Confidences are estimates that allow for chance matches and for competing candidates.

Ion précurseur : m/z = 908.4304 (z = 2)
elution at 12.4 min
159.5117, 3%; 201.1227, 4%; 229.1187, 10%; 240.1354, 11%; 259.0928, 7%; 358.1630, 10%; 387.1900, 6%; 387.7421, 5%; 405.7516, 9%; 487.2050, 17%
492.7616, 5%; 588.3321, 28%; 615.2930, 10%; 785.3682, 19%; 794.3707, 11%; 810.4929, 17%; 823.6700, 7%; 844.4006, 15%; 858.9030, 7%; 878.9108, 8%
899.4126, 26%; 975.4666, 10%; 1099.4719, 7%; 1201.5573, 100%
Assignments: 201.1227 [a(2)] | 229.1187 [b(2)] | 259.0928 [int EE] | 358.1630 [b(3)] | 387.1900 [int EEK] | 487.2050 [b(4)] | 588.3321 [y(5)] | 615.2930 [b(5)] | 785.3682 [y(13)-H2O++] | 794.3707 [y(13)++] | 858.9030 [y(14)++] | 899.4126 [precursor-H2O++] | 975.4666 [y(8)] | 1099.4719 [b(9)] | 1201.5573 [y(10)]
Match: VEEEKPEEEEPSEKK (99%)
Formula: C76H122N18O33; Precursor mass error: +2.2 ppm; Share of listed intensity explained: 77%; Cleavages seen: 8 of 14; Stretches of unproven order: P6-E7, P11-K15

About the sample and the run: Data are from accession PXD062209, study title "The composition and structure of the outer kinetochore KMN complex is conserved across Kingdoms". Species: Arabidopsis thaliana. Recorded for this sample: material: cell suspension culture; extract: GSrhino affinity purification, on-bead digest. Protease used: trypsin. Instrument of acquisition: Q Exactive.